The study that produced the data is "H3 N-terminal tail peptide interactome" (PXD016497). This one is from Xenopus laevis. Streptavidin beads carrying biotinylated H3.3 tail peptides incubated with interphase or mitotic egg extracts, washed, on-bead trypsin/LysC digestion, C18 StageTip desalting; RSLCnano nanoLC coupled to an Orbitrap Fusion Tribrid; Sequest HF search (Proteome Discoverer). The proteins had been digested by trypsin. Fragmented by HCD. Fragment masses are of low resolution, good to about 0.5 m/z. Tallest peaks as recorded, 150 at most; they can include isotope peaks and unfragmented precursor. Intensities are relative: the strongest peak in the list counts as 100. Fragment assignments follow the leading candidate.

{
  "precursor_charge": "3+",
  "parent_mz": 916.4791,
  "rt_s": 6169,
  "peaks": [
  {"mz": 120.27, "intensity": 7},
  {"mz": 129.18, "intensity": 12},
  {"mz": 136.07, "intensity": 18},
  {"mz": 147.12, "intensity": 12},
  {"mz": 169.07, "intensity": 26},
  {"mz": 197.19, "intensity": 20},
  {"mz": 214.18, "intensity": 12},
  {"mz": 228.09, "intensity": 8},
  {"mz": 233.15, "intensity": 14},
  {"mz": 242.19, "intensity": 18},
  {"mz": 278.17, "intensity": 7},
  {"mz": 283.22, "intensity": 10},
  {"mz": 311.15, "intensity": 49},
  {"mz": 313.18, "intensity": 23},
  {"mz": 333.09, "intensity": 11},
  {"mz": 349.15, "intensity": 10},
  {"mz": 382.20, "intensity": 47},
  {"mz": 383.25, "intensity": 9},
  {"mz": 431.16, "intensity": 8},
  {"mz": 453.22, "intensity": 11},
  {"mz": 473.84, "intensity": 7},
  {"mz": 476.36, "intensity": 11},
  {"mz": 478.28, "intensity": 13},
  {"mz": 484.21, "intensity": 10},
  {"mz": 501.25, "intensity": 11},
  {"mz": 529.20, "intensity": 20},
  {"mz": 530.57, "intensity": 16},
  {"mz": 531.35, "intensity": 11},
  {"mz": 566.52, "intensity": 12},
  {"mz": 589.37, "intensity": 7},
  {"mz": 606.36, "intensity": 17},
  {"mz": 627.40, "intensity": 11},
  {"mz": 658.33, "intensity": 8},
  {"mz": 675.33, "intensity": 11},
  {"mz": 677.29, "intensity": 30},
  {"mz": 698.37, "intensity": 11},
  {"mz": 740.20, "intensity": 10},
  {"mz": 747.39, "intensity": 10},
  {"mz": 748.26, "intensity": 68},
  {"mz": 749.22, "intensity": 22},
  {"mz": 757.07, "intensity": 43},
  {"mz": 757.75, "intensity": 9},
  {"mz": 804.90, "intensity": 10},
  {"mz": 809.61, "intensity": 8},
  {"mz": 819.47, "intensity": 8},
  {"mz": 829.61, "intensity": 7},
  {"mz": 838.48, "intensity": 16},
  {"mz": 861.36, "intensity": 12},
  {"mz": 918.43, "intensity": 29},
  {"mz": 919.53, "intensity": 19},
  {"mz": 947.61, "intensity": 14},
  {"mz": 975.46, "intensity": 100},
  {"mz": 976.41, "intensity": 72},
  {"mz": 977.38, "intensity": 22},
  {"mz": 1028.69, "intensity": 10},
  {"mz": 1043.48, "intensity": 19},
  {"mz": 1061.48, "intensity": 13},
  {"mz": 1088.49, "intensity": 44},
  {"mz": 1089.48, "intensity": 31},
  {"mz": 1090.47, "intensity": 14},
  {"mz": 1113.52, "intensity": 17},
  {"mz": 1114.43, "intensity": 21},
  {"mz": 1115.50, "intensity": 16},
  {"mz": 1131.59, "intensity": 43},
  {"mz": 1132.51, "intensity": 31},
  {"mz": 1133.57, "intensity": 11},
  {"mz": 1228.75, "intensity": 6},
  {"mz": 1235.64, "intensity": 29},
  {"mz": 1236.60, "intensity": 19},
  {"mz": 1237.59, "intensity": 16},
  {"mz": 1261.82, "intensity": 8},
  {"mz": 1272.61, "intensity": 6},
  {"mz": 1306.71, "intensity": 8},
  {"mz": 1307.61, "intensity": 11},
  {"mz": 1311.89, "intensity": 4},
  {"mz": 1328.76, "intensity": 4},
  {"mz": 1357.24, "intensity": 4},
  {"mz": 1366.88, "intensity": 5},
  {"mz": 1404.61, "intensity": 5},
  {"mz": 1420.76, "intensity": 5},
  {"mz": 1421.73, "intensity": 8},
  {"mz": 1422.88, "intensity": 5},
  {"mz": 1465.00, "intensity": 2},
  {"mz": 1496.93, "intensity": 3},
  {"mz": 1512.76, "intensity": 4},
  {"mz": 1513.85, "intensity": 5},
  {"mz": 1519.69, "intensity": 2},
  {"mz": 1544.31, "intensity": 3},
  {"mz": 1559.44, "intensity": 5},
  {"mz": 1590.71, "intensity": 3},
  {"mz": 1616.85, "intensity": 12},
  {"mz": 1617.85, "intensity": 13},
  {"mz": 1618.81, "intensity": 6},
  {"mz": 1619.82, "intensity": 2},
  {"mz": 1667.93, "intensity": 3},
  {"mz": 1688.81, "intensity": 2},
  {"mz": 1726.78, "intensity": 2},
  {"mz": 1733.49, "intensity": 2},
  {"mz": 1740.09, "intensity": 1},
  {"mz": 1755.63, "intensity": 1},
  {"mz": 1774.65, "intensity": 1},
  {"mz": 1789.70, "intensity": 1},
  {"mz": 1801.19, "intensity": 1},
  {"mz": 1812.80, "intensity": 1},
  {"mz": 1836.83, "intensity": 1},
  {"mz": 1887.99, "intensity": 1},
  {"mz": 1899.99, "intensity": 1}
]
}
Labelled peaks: 147.12 [y1]; 278.17 [y2]; 349.15 [y3]; 478.28 [y4]; 606.36 [y5]; 677.29 [y6]; 748.26 [y7]; 861.36 [y8]; 431.16 [y8^2+]; 975.46 [y10]; 1088.49 [y11]; 1235.64 [y12]; 1306.71 [y13]; 1420.76 [y14]; 1519.69 [y15]; 1616.85 [y16]; 242.19 [b2]; 313.18 [b3]; 476.36 [b4]; 675.33 [b6]; 1131.59 [b11]; 1228.75 [b12]; 1512.76 [b15]; 757.07 [b15^2+]; 589.37 [y5-NH3]; 658.33 [b6-NH3]; 1043.48 [b10-NH3]; 1113.52 [b11-H2O]; 1114.43 [b11-NH3]; 214.18 [a2]; 136.07 [Y immonium]; 749.22 [y7 isotope]; 976.41 [y10 isotope]; 1089.48 [y11 isotope]; 1115.50 [b11-NH3 isotope]; 1132.51 [b11 isotope]; 1236.60 [y12 isotope]; 1617.85 [y16 isotope]
First choice: QLAYQATGNLAPVNAFIGGLAAQEAMK, confident, 98%
Mods: none
Molecular formula: C122H195N33O37S
Precursor error: +1.5 ppm
Share of listed intensity explained: 56%
Cleavages seen: 19 of 26
Stretches of unproven order: Q1-L2, Q5-A6, T7-A11